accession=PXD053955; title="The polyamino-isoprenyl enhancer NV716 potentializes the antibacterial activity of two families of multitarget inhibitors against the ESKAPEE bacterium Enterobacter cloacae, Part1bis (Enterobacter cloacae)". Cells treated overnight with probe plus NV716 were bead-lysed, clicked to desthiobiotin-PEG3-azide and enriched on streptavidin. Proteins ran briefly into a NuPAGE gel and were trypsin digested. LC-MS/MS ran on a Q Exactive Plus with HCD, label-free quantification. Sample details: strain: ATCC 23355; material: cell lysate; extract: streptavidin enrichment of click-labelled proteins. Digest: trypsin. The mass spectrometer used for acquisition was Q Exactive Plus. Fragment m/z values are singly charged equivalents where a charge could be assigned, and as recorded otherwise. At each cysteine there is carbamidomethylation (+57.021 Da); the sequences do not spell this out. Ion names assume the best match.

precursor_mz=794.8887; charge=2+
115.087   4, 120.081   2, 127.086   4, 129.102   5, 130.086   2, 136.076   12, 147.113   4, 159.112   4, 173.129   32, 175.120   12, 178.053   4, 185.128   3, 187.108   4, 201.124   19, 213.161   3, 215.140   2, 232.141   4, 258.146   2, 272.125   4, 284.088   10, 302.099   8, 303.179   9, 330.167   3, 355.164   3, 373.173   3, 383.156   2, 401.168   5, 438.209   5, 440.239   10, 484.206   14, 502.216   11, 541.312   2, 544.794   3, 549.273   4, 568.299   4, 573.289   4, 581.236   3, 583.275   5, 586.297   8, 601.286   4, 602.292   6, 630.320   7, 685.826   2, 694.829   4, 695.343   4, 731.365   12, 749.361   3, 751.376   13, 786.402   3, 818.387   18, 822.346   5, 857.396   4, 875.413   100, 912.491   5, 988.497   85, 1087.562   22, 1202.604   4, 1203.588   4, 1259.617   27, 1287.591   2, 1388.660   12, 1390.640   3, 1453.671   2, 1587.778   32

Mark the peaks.
| m/z | ion |
|---|---|
| 175.120 | y1 |
| 303.179 | y3 |
| 440.239 | y4 |
| 568.299 | y5 |
| 731.365 | y6 |
| 818.387 | y7 |
| 875.413 | y8 |
| 438.209 | y8++ |
| 988.497 | y9 |
| 1087.562 | y10 |
| 1202.604 | y11 |
| 1259.617 | y12 |
| 630.320 | y12++ |
| 1388.660 | y13 |
| 694.829 | y13++ |
| 751.376 | y14++ |
| 201.124 | b2 |
| 330.167 | b3 |
| 502.216 | b5 |
| 601.286 | b6 |
| 857.396 | y8-H2O |
| 685.826 | y13-H2O++ |
| 484.206 | b5-H2O |
| 583.275 | b6-H2O |
| 173.129 | a2 |
| 573.289 | a6 |
| 213.161 | internal-VL |
| 258.146 | internal-LGS |
| 272.125 | internal-GDV |
| 284.088 | internal-EGD-H2O |
| 302.099 | internal-EGD |
| 401.168 | internal-EGDV |
| 136.076 | immonium Y |

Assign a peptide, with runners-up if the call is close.
SLEGDVLGSYQHGAR
Confidence in the match: very strong
Alternatives: none close

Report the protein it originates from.
Elongation factor Ts (tsf, A0ABD0BS32), residues 137 to 151.